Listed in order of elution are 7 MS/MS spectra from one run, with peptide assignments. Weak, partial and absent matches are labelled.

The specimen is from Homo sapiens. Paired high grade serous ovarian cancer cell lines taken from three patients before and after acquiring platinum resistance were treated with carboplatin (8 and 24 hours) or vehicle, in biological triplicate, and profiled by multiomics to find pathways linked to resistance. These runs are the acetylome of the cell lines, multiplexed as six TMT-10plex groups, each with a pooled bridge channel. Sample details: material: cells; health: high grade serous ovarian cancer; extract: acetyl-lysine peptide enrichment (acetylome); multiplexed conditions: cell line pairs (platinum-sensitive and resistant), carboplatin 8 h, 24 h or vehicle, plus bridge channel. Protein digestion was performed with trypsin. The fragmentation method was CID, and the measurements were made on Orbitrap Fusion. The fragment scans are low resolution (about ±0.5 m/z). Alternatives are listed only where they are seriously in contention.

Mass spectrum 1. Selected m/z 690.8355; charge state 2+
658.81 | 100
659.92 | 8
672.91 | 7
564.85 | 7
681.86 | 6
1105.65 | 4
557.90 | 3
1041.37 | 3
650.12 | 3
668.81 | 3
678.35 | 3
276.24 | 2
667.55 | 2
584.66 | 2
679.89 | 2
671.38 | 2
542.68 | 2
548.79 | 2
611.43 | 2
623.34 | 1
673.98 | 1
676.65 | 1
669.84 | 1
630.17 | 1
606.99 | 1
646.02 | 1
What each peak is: 276.24 (y2); 658.81 (b3); 1105.65 (b7); 681.86 (parent-H2O²⁺); 659.92 (b3+i)
ID: [+229.1629]-EK[+42.0106]EM[+15.9949]NGETR
Estimated probability: 55%
Not ruled out: none in contention

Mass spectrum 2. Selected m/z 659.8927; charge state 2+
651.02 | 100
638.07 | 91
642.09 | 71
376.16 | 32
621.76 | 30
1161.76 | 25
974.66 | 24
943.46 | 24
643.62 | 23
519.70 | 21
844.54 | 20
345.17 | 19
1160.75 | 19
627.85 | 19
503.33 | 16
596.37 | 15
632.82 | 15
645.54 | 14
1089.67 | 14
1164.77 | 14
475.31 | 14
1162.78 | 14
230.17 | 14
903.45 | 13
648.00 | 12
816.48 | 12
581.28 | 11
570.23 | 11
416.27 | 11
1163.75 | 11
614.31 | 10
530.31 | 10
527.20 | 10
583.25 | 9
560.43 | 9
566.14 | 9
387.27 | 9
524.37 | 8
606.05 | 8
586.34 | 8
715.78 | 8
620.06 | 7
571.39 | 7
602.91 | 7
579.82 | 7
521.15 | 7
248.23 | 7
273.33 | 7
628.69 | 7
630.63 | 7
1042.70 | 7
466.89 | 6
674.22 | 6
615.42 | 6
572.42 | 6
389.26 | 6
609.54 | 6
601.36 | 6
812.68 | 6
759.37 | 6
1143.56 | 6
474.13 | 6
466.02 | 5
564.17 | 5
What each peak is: 376.16 (y1); 645.54 (y3); 759.37 (y4); 816.48 (y5); 903.45 (y6); 974.66 (y7); 345.17 (b1); 416.27 (b2); 503.33 (b3); 560.43 (b4); 674.22 (b5); 844.54 (b6); 943.46 (b7); 475.31 (y2 or a3); 651.02 (parent-H2O²⁺)
ID: [+229.1629]-DASGNK[+42.0106]VK[+229.1629]
Estimated probability: 99%
Not ruled out: none in contention
Cleavages seen: 7 of 7; Residues the ladder does not order: none

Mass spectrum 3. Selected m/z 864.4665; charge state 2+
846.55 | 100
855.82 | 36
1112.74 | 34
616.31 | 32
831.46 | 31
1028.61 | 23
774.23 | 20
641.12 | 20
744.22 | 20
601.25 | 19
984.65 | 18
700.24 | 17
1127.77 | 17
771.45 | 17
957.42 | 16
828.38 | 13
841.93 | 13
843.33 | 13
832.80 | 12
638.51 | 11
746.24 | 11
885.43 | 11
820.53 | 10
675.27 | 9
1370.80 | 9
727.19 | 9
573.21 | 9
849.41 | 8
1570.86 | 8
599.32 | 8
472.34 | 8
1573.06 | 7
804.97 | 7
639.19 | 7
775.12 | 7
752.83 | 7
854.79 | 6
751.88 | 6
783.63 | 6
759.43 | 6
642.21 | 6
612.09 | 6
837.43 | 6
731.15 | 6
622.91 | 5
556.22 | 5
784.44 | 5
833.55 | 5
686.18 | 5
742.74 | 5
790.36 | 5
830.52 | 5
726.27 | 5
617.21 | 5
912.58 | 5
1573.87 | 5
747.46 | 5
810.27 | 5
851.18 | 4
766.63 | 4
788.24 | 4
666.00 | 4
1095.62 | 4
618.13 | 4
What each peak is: 616.31 (y5); 744.22 (y6); 843.33 (y7); 957.42 (y8); 1028.61 (y9); 1127.77 (y10); 1370.80 (y12); 472.34 (b2); 601.25 (b3); 700.24 (b4); 771.45 (b5); 885.43 (b6); 984.65 (b7); 1112.74 (b8); 599.32 (y5-NH3); 726.27 (y6-H2O); 1095.62 (b8-NH3); 573.21 (a3); 855.82 (parent-H2O²⁺); 617.21 (y5+i)
ID: [+229.1629]-QNEVANVQPSSK[+42.0106]R
Estimated probability: 99%
Not ruled out: none in contention
Cleavages seen: 8 of 12; Residues the ladder does not order: P9-R13

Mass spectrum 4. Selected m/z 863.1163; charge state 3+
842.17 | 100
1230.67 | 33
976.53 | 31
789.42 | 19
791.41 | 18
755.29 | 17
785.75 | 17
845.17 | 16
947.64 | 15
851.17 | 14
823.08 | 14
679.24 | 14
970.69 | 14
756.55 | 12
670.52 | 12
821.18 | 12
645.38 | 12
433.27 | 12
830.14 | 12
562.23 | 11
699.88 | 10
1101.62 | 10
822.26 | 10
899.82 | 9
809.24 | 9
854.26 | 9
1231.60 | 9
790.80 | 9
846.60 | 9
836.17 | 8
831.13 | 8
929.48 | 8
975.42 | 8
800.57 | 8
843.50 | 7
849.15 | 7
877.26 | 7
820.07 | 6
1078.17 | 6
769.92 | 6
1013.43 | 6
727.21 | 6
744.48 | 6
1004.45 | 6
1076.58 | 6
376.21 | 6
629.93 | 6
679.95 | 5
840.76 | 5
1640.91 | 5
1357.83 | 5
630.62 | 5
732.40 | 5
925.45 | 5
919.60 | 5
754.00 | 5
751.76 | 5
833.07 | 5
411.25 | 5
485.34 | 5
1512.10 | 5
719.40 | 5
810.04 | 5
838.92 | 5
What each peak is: 376.21 (y1); 433.27 (y2); 562.23 (y3); 732.40 (y4); 789.42 (y5); 947.64 (y7); 1076.58 (y8); 1357.83 (y11); 679.24 (y11²⁺); 809.24 (y13²⁺); 645.38 (b5); 970.69 (b8); 1101.62 (b9); 1230.67 (b10); 699.88 (b12²⁺); 756.55 (b13²⁺); 1640.91 (b14); 821.18 (b14²⁺); 899.82 (b16²⁺); 1013.43 (b18²⁺); 1078.17 (b19²⁺); 929.48 (y7-H2O); 670.52 (y11-H2O²⁺); 800.57 (y13-H2O²⁺); 919.60 (b17-H2O²⁺); 843.50 (a7); 1231.60 (b10+i)
ID: [+229.1629]-GATGEPEVMEPALEGTGK[+42.0106]EGK[+229.1629]
Estimated probability: 99%
Not ruled out: none in contention
Cleavages seen: 12 of 20; Residues the ladder does not order: G1-E5, P6-V8, P11-A12, G15-T16

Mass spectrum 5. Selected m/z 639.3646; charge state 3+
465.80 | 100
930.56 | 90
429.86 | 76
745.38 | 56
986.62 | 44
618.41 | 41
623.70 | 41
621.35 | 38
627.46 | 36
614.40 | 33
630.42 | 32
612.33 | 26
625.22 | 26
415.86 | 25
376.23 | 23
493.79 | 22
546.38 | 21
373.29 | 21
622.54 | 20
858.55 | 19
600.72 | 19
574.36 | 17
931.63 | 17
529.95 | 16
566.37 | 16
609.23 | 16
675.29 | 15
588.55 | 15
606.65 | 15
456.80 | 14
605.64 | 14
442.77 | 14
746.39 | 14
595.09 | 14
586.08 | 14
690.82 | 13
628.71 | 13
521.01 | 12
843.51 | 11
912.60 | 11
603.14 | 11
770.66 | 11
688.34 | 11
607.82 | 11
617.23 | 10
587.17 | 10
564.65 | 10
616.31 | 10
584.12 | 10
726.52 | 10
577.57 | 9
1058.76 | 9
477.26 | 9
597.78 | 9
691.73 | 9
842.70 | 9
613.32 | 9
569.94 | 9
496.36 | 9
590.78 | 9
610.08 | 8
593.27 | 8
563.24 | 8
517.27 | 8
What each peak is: 675.29 (y7); 930.56 (y10); 465.80 (y10²⁺); 529.95 (y11²⁺); 614.40 (b3); 745.38 (b4); 373.29 (b4²⁺); 858.55 (b5); 429.86 (b5²⁺); 986.62 (b6); 493.79 (b6²⁺); 586.08 (b8²⁺); 621.35 (b9²⁺); 931.63 (y10+i)
ID: [+229.1629]-TLK[+42.0106]MIQPSASGSLVGR
Estimated probability: 99%
Not ruled out: none in contention
Cleavages seen: 6 of 15; Residues the ladder does not order: T1-K3, P7-S8, S10-R16

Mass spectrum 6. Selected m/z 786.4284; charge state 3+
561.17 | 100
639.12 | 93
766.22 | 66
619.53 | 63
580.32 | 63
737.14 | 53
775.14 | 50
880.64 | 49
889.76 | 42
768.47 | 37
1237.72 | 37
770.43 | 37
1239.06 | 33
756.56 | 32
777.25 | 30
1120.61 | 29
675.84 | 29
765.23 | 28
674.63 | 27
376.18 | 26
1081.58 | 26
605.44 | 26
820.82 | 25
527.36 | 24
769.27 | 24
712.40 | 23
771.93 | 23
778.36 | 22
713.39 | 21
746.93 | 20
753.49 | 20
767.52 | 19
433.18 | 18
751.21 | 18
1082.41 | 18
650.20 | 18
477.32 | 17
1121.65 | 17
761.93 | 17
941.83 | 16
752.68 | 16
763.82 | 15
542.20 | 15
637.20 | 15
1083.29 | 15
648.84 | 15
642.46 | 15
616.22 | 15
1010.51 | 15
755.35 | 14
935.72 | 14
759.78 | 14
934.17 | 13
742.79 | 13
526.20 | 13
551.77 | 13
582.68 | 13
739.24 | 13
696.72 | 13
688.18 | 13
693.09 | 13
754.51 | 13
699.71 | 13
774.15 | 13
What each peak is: 376.18 (y1); 433.18 (y2); 580.32 (y3); 1120.61 (y9); 639.12 (y10²⁺); 674.63 (y11²⁺); 542.20 (b5); 712.40 (b6); 1010.51 (b9); 1081.58 (b10); 1237.72 (b11); 619.53 (b11²⁺); 889.76 (b17²⁺); 880.64 (b17-H2O²⁺); 755.35 (a7); 1082.41 (b10+i); 1121.65 (y9+i)
ID: [+42.0106]-ADEIAK[+42.0106]AQVARPGGDTIFGK[+229.1629]
Estimated probability: 98%
Not ruled out: none in contention
Cleavages seen: 8 of 19; Residues the ladder does not order: A1-A5, A7-V9, P12-I17

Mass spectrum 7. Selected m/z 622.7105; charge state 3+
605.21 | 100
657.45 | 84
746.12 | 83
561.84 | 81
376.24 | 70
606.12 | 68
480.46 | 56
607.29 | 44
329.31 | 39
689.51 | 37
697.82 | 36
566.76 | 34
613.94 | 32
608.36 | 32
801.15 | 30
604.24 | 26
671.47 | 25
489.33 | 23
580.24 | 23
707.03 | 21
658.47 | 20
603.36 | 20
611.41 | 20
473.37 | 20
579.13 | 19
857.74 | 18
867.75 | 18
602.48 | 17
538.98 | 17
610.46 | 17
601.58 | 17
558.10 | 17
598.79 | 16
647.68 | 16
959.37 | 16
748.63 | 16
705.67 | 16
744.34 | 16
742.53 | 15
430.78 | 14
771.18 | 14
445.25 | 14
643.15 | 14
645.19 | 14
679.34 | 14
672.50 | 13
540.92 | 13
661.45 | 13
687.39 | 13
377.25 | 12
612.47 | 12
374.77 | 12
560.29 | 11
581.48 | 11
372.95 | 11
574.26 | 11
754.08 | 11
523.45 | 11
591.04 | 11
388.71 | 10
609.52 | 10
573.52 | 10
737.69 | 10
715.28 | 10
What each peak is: 376.24 (y1); 489.33 (y2); 657.45 (y4); 329.31 (y4²⁺); 744.34 (y5); 430.78 (b6²⁺); 480.46 (b7²⁺); 561.84 (b8²⁺); 605.21 (b9²⁺); 689.51 (b11²⁺); 746.12 (b12²⁺); 560.29 (y3 or y8²⁺); 377.25 (y1+i); 658.47 (y4+i)
ID: [+229.1629]-GLAFELVYSPAIK[+229.1629]
Estimated probability: 99%
Not ruled out: none in contention
Cleavages seen: 6 of 12; Residues the ladder does not order: G1-L6, P10-A11